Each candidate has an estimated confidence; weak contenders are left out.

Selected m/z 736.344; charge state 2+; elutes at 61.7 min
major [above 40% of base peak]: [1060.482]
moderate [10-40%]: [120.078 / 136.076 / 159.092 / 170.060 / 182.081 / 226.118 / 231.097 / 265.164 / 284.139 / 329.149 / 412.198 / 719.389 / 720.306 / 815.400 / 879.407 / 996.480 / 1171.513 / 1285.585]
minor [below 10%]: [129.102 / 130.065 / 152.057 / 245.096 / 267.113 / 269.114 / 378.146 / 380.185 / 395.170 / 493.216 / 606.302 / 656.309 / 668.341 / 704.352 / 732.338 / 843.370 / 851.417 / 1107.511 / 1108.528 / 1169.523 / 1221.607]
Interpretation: WPQPDKPM[+15.9949]FFY
Match confidence: 99%
Next best: none
Mods: oxidation on M8 | Calculated monoisotopic mass: 1470.6642 Da | Backbone bonds with an ion: 6 of 10 | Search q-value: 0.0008 | Source protein: Regulator of nonsense transcripts 1 (UPF1, Q92900) | Residues: 750-760 | Species: Homo sapiens | Measured neutral mass: 1470.673 Da | Order not fixed by the main ion series: P4-K6, P7-F9
Identified fragments:
imm. Y 136.076
imm. W 159.092
y(1) 182.081
PQ internal 226.118
PM[+15.9949] internal 245.096
b(2) 284.139
y(2) 329.149
b(3)-NH3 395.170
b(3) 412.198
y(5)-CH4SO 656.309
y(5) 720.306
PDKPM[+15.9949]F internal 732.338
y(8)-CH4SO 996.480
y(8) 1060.482
y(9)-NH3 1171.513
y(10) 1285.585

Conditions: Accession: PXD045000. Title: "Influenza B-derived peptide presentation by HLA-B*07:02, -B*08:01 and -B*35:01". This one is from Homo sapiens. Recorded for this sample: strain: C1R.B*35:01; material: B-lymphoblastoid cells; genotype: transfected with HLA-B*35:01; treatment: uninfected; extract: HLA class I peptides immunopurified with W6/32 antibody; fraction: pool 9. Was there a digestion step? No, the peptides were measured without protease treatment. The measurements were made on Q Exactive.